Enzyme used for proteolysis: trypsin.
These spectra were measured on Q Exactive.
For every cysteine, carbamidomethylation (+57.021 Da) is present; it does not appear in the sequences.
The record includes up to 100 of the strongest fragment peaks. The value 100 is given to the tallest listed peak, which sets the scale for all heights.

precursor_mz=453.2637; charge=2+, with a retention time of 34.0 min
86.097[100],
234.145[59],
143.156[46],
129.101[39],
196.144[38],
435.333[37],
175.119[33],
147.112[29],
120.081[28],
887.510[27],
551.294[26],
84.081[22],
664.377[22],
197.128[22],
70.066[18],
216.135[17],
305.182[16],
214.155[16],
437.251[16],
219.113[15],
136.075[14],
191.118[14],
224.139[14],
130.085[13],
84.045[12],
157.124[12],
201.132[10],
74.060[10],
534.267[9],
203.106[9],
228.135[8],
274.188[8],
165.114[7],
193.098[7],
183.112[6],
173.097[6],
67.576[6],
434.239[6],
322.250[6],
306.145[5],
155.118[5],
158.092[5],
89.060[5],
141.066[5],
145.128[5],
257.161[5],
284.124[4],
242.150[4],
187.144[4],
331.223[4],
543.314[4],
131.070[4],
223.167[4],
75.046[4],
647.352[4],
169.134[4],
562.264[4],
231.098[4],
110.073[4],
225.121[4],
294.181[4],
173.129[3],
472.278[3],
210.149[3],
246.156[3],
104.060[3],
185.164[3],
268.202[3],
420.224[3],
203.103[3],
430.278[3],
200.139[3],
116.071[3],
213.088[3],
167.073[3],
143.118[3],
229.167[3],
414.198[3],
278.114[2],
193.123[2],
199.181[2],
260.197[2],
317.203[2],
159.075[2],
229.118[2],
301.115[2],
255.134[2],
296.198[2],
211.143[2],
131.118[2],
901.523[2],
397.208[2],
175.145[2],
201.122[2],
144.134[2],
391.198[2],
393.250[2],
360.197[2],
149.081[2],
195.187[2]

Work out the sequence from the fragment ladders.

The neutral mass is 904.513 Da for the 2+ precursor at m/z 453.2637.

Reading from the C-terminal end, the y series starts at water plus a proton (19.018):
y1 175.119: +156.101 = R
y2 274.188: +99.069 = V
y3 437.251: +163.063 = Y
y4 551.294: +114.043 = N
y5 664.377: +113.083 = L/I
From the final y ion to the full peptide (MH+): 241.14 = a gap that may be L/I + Q (this step gives no order)

Partial sequence: <gap 241.14>LNYVR. I and L are not distinguished.

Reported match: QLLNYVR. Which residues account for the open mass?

The gap of 241.14 is QL, calculated 241.143.
Its calculated mass is 904.513 Da, and the precursor gives 904.513.

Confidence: highly likely, 95%
Labelled peaks:
- imm. Q-NH3, 84.045
- imm. L/I, 86.097
- imm. Y, 136.075
- y1-NH3, 158.092
- y1, 175.119
- a2, 214.155
- b2-H2O, 224.139
- b2-NH3, 225.121
- b2, 242.150
- y2-NH3, 257.161
- y2, 274.188
- internal LNY, 391.198
- y3-NH3, 420.224
- y3, 437.251
- y4-NH3, 534.267
- y4, 551.294
- y5-NH3, 647.352
- y5, 664.377